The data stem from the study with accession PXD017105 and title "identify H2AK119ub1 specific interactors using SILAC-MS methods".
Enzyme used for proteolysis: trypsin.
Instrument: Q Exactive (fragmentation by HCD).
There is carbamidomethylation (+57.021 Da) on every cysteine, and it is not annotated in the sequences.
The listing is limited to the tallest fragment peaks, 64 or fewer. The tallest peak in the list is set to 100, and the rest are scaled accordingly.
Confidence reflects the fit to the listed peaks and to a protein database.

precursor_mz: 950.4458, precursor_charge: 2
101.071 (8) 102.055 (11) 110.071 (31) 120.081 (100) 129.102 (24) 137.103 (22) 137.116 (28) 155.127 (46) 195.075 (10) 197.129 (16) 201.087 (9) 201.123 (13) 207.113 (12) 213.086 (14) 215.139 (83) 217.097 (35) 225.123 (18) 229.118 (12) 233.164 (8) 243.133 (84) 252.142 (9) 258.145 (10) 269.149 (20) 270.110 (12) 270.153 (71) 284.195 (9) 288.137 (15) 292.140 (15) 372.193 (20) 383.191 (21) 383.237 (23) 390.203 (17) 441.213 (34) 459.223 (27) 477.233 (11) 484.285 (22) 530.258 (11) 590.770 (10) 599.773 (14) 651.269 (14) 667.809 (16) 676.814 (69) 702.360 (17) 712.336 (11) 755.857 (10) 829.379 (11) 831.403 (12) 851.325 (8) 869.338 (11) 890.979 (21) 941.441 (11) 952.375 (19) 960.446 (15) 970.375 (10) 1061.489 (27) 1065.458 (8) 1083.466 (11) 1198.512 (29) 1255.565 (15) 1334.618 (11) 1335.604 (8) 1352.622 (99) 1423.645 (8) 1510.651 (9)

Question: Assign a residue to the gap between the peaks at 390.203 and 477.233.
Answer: The peaks are 87.030 apart, matching serine (S) with residue mass 87.032.

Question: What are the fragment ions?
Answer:
155.127 → y1 +K[+8.0142]
270.153 → y2 +D
383.237 → y3 +I
484.285 → y4 +T
702.360 → y6 +SM
831.403 → y7 +E
960.446 → y8 +E
1061.489 → y9 +T
1255.565 → y11 +GH
1352.622 → y12 +P
676.814 → y12²⁺
1423.645 → y13 +A
712.336 → y13²⁺
755.857 → y14²⁺ +S
829.379 → y15²⁺ +F
243.133 → b2 +EL
390.203 → b3 +F
477.233 → b4 +S
599.773 → b11²⁺
137.116 → y1-H2O
252.142 → y2-H2O
1334.618 → y12-H2O
1335.604 → y12-NH3
667.809 → y12-H2O²⁺
225.123 → b2-H2O
372.193 → b3-H2O
459.223 → b4-H2O
530.258 → b5-H2O
590.770 → b11-H2O²⁺
102.055 → a1
215.139 → a2
941.441 → prec-H2O²⁺
201.123 → internal ID-CO
229.118 → internal ID
292.140 → internal PGH
651.269 → internal PGHTEE
110.071 → imm H
120.081 → imm F

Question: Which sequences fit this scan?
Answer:
  ELFSAPGHTEESMTIDK[+8.0142] [99%]

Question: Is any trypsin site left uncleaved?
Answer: Count: 0.